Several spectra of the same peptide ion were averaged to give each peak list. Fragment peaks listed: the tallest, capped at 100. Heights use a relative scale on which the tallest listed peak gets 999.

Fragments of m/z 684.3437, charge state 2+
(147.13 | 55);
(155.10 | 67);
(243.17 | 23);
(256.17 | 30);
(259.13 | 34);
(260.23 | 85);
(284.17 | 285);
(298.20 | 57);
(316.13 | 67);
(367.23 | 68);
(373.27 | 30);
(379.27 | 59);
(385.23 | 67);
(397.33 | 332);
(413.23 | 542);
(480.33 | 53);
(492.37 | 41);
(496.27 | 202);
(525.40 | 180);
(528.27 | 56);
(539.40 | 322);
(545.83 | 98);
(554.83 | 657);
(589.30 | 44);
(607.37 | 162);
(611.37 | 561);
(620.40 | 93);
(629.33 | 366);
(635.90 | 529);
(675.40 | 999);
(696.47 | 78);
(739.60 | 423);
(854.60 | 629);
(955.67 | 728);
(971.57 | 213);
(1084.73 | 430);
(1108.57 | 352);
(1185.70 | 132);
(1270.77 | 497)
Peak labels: 147.13 -> y1; 155.10 -> b2; 243.17 -> y2-NH3; 256.17 -> a3; 260.23 -> y2; 284.17 -> b3; 379.27 -> y3-H2O; 385.23 -> a4; 397.33 -> y3; 413.23 -> b4; 496.27 -> b5-H2O; 525.40 -> y4; 545.83 -> b10-H2O 2+; 554.83 -> b10 2+; 607.37 -> y10 2+; 611.37 -> b11 2+ or b6-H2O; 620.40 -> y5-H2O; 629.33 -> b6; 635.90 -> y11 2+; 675.40 -> precursor-H2O 2+; 739.60 -> y6; 854.60 -> y7; 955.67 -> y8; 971.57 -> b9; 1084.73 -> y9; 1108.57 -> b10; 1270.77 -> y11
ID: PGEETDTIQHIK (99%)
Elemental formula: C58H94N16O22
Calculated monoisotopic mass: 1366.6729 Da
Matched intensity: 90%
Bonds covered: 10 of 11

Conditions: Organism(s): Rattus norvegicus. Precursors were fragmented using CID. Expect fragment mass errors of up to 0.5 m/z.